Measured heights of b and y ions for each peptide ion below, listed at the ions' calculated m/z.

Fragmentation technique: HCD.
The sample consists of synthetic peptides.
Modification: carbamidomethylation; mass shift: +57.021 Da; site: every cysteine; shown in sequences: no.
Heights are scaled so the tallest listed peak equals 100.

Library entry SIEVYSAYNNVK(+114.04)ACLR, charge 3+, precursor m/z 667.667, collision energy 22
175.119 4 y1
201.123 49 b2
288.203 2 y2
330.166 40 b3
381.208 6 y5++
429.234 19 b4
430.742 3 y6++
448.234 4 y3
487.764 2 y7++
519.271 13 y4
544.785 6 y8++
592.298 5 b5
626.317 16 y9++
661.835 16 y10++
705.351 43 y11++
761.409 15 y5
786.883 85 y12++
836.417 47 y13++
860.477 3 y6
900.939 100 y14++
974.520 4 y7
1088.563 6 y8
1251.626 3 y9
1409.695 1 y11

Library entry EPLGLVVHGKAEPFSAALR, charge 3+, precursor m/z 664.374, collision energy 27
175.119 6 y1
227.103 3 b2
288.203 2 y2
340.187 1 b3
359.240 4 y3
381.219 55 y7++
430.277 6 y4
445.740 1 y8++
510.292 2 b5
517.309 24 y5
545.306 6 y10++
551.324 18 b11++
573.817 23 y11++
615.846 5 b12++
642.346 75 y12++
664.372 97 b13++
691.881 73 y13++
741.415 94 y14++
761.430 100 y7
797.957 19 y15++
826.468 74 y16++
883.010 39 y17++
890.473 14 y8
931.536 3 y18++
961.510 19 y9
1089.605 4 y10
1146.627 11 y11
1230.684 2 b12
1283.686 2 y12

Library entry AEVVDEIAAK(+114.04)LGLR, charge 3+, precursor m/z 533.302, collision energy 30
175.119 9 y1
201.087 100 b2
288.203 6 y2
300.155 23 b3
345.224 41 y3
350.727 7 y5++
386.245 12 y6++
399.224 2 b4
421.764 10 y7++
458.309 40 y4
478.306 13 y8++
514.251 3 b5
542.827 5 y9++
600.341 25 y10++
627.340 5 b11++
643.293 7 b6
649.875 25 y11++
699.409 23 y12++
700.446 31 y5
756.377 3 b7
763.930 2 y13++
771.484 55 y6
827.415 2 b8
842.521 96 y7
955.605 21 y8
1084.647 8 y9
1199.674 20 y10
1298.743 1 y11